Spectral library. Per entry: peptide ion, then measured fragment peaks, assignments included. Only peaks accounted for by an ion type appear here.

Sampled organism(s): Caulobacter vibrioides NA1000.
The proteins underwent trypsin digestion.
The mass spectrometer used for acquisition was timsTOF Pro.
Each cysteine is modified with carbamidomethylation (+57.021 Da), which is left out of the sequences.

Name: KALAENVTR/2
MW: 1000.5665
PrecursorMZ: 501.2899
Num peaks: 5
618.323 6 y5
689.357 26 y6
802.442 41 y7
873.481 20 y8
1001.573 100 precursor
Confidence: 98%

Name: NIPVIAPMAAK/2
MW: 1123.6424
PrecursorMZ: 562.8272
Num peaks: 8
200.137 1 a2
371.175 1 int(APMA)
478.304 1 int(PVIAP)
517.280 37 y5
588.317 15 y6
701.400 38 y7
800.467 11 y8
897.523 100 y9
Confidence: 99%

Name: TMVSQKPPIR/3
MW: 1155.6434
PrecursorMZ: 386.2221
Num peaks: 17
233.094 6 b2
241.657 5 y4++
271.178 4 y2-NH3
288.204 3 y2
308.195 4 int(PPI)
332.162 3 b3
367.247 3 y3-H2O
368.228 3 y3-NH3
413.248 4 y7++
464.299 5 y4-H2O
465.284 6 y4-NH3
482.308 100 y4
593.378 4 y5-NH3
610.405 11 y5
658.323 4 b6-NH3
738.475 4 y6
825.493 32 y7
Confidence: 99%

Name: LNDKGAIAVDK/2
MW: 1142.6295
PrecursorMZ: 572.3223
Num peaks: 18
262.141 1 y2
286.140 1 int(AVD)
313.186 2 int(GAIA)
343.161 2 b3
361.212 1 y3
432.237 2 y4
453.237 2 b4-H2O
545.331 1 y5
582.288 3 b6-NH3
673.385 8 y7
684.404 2 a7
712.396 2 b7
801.486 5 y8
882.505 4 b9
916.508 3 y9
997.532 2 b10
1030.552 15 y10
1143.638 100 precursor
Confidence: 99%